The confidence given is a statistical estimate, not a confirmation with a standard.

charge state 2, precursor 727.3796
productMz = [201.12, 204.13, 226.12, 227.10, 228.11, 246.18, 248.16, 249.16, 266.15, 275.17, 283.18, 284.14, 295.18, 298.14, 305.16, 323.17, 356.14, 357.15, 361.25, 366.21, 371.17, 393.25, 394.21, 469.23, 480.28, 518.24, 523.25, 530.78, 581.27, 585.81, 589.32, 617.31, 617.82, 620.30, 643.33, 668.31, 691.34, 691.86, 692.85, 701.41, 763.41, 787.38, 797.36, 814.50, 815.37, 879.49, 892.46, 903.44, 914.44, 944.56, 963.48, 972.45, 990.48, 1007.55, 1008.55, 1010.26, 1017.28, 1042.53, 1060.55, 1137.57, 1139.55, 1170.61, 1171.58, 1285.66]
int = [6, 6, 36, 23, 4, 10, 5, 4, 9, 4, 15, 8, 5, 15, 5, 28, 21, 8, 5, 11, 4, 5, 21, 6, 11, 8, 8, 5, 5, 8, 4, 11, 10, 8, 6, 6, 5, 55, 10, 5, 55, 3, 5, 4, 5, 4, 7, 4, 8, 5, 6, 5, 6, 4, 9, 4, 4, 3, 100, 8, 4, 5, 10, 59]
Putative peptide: APPQPAEPWSFVK
Estimated probability: 99%
Monoisotopic mass: 1452.7402 Da
Precursor mass error: +3.1 ppm
Intensity explained: 68%
Backbone bonds with an ion: 10 of 12
Measured neutral mass: 1452.745 Da
Peptide ends: one end was not made by the enzyme
Annotated peaks: internal-PQ at 226.12, y2 at 246.18, b3 at 266.15, internal-PW at 284.14, internal-PAE at 298.14, internal-PPQ at 323.17, internal-PWS at 371.17, y3 at 393.25, b4 at 394.21, y4 at 480.28, internal-PWSF at 518.24, internal-PQPAE at 523.25, y9^2 at 530.78, internal-PAEPW at 581.27, y10-H2O^2 at 585.81, internal-PWSFV at 617.31, internal-PPQPAE at 620.30, y11^2 at 643.33, b7 at 691.34, y12^2 at 691.86, y6 at 763.41, y7 at 892.46, y8 at 963.48, y9-H2O at 1042.53, y9 at 1060.55, y10-H2O at 1170.61, y10-NH3 at 1171.58, y11 at 1285.66

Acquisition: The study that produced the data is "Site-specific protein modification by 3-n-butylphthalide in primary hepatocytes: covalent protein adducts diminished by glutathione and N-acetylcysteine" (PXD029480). Biological source: Rattus norvegicus. The study compares the hepatotoxicity of 3-n-butylphthalide and its major metabolites in primary human and rat hepatocytes, and maps covalent protein adducts formed by the reactive metabolite 3-OH-NBP. It also tests whether glutathione or N-acetylcysteine reduces these adducts. The single deposited run appears to be a control sample from rat hepatocytes. The digesting enzyme was trypsin. Instrument used: Q Exactive HF-X.